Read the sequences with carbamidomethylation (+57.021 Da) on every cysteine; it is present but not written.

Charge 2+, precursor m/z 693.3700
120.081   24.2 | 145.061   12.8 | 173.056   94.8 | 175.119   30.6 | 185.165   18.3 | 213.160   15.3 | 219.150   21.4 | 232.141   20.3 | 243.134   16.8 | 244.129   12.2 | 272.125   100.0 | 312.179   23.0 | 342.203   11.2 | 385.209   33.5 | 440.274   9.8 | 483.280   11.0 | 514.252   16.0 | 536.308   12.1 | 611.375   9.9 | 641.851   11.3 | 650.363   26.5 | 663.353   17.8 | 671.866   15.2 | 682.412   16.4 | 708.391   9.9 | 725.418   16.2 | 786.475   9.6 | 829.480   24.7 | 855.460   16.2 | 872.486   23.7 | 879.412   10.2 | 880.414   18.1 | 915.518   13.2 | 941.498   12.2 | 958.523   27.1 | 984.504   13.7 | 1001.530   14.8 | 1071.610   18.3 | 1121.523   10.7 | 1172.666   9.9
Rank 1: [Carbamyl]-LDLEQWIRNR
Confidence: 40%
Peak assignments: 175.12 = y1+, 244.13 = a2+, 272.13 = b2+, 385.21 = b3+, 514.25 = b4+, 855.46 = y6-NH3+, 872.49 = y6+, 984.50 = y7-NH3+, 1001.53 = y7+

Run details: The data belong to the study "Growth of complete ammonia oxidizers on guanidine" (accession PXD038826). Sample from Candidatus Nitrospira inopinata. Proteomics of the comammox bacterium Nitrospira inopinata grown on guanidine or ammonium as sole substrate. The design compares protein expression between the two substrate treatments, with replicate cultures. Digestion was done with trypsin. The measurements used Q Exactive HF as the mass spectrometer and HCD for fragmentation.